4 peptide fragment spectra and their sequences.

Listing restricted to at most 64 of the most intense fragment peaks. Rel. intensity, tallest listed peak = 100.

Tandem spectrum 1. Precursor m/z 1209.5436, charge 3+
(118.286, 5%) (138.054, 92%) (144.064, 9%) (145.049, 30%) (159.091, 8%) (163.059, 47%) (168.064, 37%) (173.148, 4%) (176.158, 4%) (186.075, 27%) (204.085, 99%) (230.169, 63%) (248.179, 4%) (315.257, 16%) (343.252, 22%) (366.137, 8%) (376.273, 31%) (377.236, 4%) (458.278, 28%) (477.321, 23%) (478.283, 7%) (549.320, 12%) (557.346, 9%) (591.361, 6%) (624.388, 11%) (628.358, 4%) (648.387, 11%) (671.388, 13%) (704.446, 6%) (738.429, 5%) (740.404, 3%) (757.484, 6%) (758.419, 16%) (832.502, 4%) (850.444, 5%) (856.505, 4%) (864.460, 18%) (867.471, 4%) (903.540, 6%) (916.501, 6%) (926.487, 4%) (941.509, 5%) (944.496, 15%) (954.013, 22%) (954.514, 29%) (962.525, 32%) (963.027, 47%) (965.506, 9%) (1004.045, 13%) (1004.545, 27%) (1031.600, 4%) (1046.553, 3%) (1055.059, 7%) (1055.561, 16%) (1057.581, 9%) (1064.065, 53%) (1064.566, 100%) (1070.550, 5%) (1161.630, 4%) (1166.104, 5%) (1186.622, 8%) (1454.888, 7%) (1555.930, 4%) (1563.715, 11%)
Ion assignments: 376.27 = y1 | 477.32 = y2 | 624.39 = y3 | 738.43 = y4 | 867.47 = y5 | 343.25 = b1 | 458.28 = b2 | 557.35 = b3 | 671.39 = b4 | 758.42 = b5 | 944.50 = b6 | 1057.58 = b7 | 1186.62 = b8 | 850.44 = y5-NH3 | 740.40 = b5-H2O | 926.49 = b6-H2O | 315.26 = a1 | 916.50 = a6 | 138.05 = HexNAc fragment oxonium | 144.06 = HexNAc fragment oxonium | 168.06 = HexNAc-2H2O oxonium | 186.08 = HexNAc-H2O oxonium | 204.09 = HexNAc oxonium | 366.14 = HexHexNAc oxonium | 962.53 = Y0²⁺ | 1064.07 = Y1²⁺ | 159.09 = Imm-W | 230.17 = tag ion | 963.03 = Y0²⁺+i | 1064.57 = Y1²⁺+i
Sequences that fit:
* (tmt)-IDVNSWIEN(HexNAc2Hex8)FTK(tmt) - 90%
PTMs: a TMT 6/10/11-plex tag on the N-terminus, an N-glycan of composition HexNAc2Hex8 on N9 and a TMT 6/10/11-plex tag on K12 | Cleavages seen: 11 of 11

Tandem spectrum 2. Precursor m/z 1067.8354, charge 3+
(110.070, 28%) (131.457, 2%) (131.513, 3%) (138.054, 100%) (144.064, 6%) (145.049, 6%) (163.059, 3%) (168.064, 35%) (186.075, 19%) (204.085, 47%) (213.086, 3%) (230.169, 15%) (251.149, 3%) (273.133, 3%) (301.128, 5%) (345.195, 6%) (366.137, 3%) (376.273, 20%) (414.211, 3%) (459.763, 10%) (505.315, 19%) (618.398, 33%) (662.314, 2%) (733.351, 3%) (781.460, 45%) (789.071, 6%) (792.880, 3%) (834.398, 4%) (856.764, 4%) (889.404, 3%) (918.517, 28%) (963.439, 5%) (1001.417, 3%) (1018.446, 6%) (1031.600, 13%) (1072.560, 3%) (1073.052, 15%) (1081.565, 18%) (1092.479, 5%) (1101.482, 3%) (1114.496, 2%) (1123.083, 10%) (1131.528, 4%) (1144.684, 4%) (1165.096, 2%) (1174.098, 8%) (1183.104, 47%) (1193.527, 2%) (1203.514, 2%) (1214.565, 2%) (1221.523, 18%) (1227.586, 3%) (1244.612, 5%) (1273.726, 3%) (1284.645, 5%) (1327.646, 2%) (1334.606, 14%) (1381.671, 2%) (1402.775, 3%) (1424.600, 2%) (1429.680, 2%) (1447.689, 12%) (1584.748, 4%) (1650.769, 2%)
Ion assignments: 376.27 = y1 | 505.32 = y2 | 618.40 = y3 | 781.46 = y4 | 918.52 = y5 | 459.76 = y5²⁺ | 1031.60 = y6 | 1144.68 = y7 | 1273.73 = y8 | 1402.78 = y9 | 345.20 = b1 | 889.40 = b6 | 1018.45 = b7 | 1131.53 = b8 | 1244.61 = b9 | 1381.67 = b10 | 1001.42 = b7-NH3 | 1114.50 = b8-NH3 | 1227.59 = b9-NH3 | 138.05 = HexNAc fragment oxonium | 144.06 = HexNAc fragment oxonium | 168.06 = HexNAc-2H2O oxonium | 186.08 = HexNAc-H2O oxonium | 204.09 = HexNAc oxonium | 366.14 = HexHexNAc oxonium | 789.07 = Y1³⁺ | 856.76 = Y2³⁺ | 1081.57 = Y0²⁺ | 1183.10 = Y1²⁺ | 1284.65 = Y2²⁺ | 251.15 = int(LH) | 273.13 = int(HY-CO) | 301.13 = int(HY) | 414.21 = int(LHY) | 110.07 = Imm-H | 230.17 = tag ion
Sequences that fit:
* (tmt)-DNATEEEILHYLEK(tmt) with an N-glycan of about 1038 Da, composition not settled, taking the precursor as the M+1 isotope peak - 90%

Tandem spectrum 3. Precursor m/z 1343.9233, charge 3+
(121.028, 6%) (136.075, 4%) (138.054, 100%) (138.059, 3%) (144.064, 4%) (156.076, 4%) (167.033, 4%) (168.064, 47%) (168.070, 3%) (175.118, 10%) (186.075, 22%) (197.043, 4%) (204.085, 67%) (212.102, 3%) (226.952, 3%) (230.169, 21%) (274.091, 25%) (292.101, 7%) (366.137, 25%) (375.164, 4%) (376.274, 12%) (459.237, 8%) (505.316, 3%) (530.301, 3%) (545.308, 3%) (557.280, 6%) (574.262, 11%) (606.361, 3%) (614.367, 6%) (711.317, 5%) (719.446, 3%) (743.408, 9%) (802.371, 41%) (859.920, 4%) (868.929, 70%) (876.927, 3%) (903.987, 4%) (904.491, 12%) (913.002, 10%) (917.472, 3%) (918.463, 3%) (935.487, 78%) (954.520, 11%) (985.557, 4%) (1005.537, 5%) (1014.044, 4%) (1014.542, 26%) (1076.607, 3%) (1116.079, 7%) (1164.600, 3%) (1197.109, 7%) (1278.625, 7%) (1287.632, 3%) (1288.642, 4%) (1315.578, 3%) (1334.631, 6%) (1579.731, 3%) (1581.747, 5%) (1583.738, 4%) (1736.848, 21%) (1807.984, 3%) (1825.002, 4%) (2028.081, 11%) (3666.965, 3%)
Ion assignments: 376.27 = y1 | 505.32 = y2 | 606.36 = y3 | 719.45 = y4 | 1076.61 = y7 | 138.05 = HexNAc fragment oxonium | 144.06 = HexNAc fragment oxonium | 168.06 = HexNAc-2H2O oxonium | 186.08 = HexNAc-H2O oxonium | 204.09 = HexNAc oxonium | 274.09 = NeuAc-H2O oxonium | 292.10 = NeuAc oxonium | 366.14 = HexHexNAc oxonium | 913.00 = Y0²⁺ | 1014.54 = Y1²⁺ | 1116.08 = Y2²⁺ | 1197.11 = Y3²⁺ | 1825.00 = Y0 | 2028.08 = Y1 | 136.08 = Imm-Y | 230.17 = tag ion
Sequences that fit:
* (tmt)-YLN(HexNAc4Hex5NeuAc2)ETQQLTEK(tmt) - 90%
PTMs: a TMT 6/10/11-plex tag on the N-terminus, an N-glycan of composition HexNAc4Hex5NeuAc2 on N3 and a TMT 6/10/11-plex tag on K11 | Cleavages seen: 5 of 10

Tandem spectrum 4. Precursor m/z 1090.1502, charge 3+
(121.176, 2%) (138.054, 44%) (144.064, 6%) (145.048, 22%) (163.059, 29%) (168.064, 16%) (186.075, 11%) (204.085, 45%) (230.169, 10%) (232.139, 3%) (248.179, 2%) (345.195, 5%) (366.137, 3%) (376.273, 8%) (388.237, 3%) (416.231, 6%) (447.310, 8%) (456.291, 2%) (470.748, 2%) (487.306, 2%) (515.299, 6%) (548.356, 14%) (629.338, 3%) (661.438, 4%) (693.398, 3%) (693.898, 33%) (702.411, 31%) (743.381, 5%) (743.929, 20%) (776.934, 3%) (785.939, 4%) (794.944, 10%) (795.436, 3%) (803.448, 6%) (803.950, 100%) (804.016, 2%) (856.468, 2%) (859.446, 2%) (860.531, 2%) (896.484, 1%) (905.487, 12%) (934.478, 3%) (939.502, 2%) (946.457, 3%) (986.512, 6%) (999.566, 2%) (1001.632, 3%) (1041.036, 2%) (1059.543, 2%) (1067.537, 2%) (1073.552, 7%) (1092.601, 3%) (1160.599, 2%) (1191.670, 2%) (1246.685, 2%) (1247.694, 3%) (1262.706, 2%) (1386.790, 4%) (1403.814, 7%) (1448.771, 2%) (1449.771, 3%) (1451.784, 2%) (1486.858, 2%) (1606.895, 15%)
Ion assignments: 376.27 = y1 | 447.31 = y2 | 548.36 = y3 | 661.44 = y4 | 345.20 = b1 | 416.23 = b2 | 515.30 = b3 | 629.34 = b4 | 743.38 = b5 | 856.47 = b6 | 939.50 = b7-H2O | 388.24 = a2 | 487.31 = a3 | 138.05 = HexNAc fragment oxonium | 144.06 = HexNAc fragment oxonium | 168.06 = HexNAc-2H2O oxonium | 186.08 = HexNAc-H2O oxonium | 204.09 = HexNAc oxonium | 366.14 = HexHexNAc oxonium | 702.41 = Y0²⁺ | 803.95 = Y1²⁺ | 905.49 = Y2²⁺ | 986.51 = Y3²⁺ | 1067.54 = Y4²⁺ | 1403.81 = Y0 | 1606.90 = Y1 | 230.17 = tag ion
Sequences that fit:
* (tmt)-DAVNNITAK(tmt) carrying about 1865 Da of N-glycan of unsettled composition - 90%

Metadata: They suggest casein labelled with tandem mass tags (TMT) and measured in four runs, possibly as a method or standard test. Digestion protease: trypsin. Precursors were fragmented using HCD.